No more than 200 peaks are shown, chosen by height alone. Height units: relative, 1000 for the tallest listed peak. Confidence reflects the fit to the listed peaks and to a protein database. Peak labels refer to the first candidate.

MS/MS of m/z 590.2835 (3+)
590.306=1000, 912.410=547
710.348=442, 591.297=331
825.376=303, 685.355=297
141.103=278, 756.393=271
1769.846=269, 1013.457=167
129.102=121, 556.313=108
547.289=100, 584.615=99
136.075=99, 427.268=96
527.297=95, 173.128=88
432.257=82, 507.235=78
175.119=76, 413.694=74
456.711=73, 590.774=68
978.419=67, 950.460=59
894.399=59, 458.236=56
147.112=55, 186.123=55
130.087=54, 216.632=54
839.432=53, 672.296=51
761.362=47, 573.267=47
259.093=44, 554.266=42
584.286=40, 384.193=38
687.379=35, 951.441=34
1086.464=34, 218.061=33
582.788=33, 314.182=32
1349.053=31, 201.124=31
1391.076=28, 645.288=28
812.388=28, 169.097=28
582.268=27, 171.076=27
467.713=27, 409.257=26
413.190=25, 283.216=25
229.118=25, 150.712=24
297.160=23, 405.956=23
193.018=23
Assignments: y1 at 147.112 | y3 at 432.257 | y3^2 at 216.632 | y4 at 547.289 | y5 at 710.348 | y6 at 825.376 | y6^2 at 413.190 | y7 at 912.410 | y7^2 at 456.711 | y8 at 1013.457 | y8^2 at 507.235 | b1 at 186.123 | b2 at 314.182 | b3 at 427.268 | b4 at 556.313 | b5 at 685.355 | b6 at 756.393 | y1-H2O at 129.102 | y1-NH3 at 130.087 | y7-H2O at 894.399 | b2-NH3 at 297.160 | b3-H2O at 409.257 | b7-H2O at 839.432 | p-H2O^3 at 584.286 | p-NH3^3 at 584.615 | int(EE) at 259.093 | imm(Y) at 136.075
Putative peptide: [+57.0215]-KQIEEATSDYDREK (medium, 75%); alternatively K[+57.0215]QIEEATSDYDREK (very low, 15%)

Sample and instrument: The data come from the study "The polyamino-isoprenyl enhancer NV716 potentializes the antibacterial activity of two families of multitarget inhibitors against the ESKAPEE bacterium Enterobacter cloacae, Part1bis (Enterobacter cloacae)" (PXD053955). In terms of species, the sample is from Enterobacter cloacae. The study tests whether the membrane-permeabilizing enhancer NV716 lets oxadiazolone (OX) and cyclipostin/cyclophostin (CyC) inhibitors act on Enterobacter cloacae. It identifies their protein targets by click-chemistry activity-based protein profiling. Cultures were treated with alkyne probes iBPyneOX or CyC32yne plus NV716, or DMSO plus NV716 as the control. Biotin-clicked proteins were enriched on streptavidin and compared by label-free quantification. Sample conditions: strain: ATCC 23355; material: cell lysate; extract: streptavidin enrichment of click-labelled proteins. Proteins were proteolysed with trypsin. Analysis was carried out on Q Exactive Plus. Processing: isotope clusters collapsed and converted to charge 1; other peaks left as measured.